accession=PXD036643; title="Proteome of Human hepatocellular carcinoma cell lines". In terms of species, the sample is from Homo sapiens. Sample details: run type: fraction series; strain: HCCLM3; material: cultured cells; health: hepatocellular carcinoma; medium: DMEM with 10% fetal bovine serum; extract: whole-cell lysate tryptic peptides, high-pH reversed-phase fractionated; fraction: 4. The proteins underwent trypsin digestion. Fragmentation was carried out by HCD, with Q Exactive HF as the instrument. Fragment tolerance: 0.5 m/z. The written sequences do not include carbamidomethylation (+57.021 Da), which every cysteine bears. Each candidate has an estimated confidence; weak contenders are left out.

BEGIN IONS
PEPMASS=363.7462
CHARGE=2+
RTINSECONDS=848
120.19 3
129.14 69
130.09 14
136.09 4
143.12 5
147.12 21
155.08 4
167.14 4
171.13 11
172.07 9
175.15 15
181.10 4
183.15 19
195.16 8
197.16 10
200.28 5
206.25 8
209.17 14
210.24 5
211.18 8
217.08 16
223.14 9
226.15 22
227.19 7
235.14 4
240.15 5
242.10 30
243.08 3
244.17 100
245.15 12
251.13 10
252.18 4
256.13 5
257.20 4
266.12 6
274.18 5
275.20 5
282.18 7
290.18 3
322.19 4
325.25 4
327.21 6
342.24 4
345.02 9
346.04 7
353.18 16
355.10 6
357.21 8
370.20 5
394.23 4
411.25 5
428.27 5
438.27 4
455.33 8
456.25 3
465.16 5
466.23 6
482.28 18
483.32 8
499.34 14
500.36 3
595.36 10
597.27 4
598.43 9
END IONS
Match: KVAALPK
Estimated confidence: 0.99
Also possible: none in contention
Modifications: none
Theoretical neutral mass: 725.4800 Da
Share of listed intensity explained: 53%
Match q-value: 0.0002
From protein: Ubiquitin-like modifier-activating enzyme 5 (UBA5, Q9GZZ9)
Fragment matches: 244.17 y2; 129.14 y1-H2O; 242.10 b5++; 226.15 y2-H2O; 147.12 y1; 482.28 y5-NH3; 353.18 b4-NH3; 499.34 y5; 598.43 y6; 455.33 a5; 357.21 y3; 211.18 b2-NH3; 282.18 b3-NH3; 411.25 y4-NH3; 370.20 b4; 428.27 y4; 200.28 a2; 500.36 y5 isotope